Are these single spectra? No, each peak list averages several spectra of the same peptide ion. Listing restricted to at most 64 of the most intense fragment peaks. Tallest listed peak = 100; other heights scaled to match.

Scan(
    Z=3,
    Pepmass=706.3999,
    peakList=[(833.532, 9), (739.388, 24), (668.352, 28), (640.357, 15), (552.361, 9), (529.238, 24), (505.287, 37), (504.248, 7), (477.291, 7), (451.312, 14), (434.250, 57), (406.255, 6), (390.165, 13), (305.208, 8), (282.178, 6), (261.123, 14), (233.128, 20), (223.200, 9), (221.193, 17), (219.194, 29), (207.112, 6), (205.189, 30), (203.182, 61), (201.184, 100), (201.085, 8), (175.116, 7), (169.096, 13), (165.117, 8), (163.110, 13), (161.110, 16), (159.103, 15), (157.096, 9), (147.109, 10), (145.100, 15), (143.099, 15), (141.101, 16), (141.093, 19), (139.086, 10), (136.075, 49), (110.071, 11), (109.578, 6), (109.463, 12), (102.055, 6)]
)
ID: [iTRAQ8plex]-EAYAPYERPALTK[iTRAQ8plex]
Probability: 99%
Elemental formula: C83[13C]14H153N23[15N]2O27; Bond coverage: 7 of 12; Protein match: Monodehydroascorbate reductase, chloroplastic/mitochondrial (MDAR5, P92947); Residues whose order the peaks leave open: P5-R8, P9-L11
Explained peaks: 451.312 is y1 | 552.361 is y2 | 833.532 is y5 | 434.250 is b1 | 505.287 is b2 | 668.352 is b3 | 739.388 is b4 | 406.255 is a1 | 477.291 is a2 | 640.357 is a3 | 282.178 is int PAL | 390.165 is int PYE | 102.055 is immonium E | 136.075 is immonium Y | 305.208 is intact tag

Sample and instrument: Organism of origin: Arabidopsis thaliana. Fragmentation method: HCD.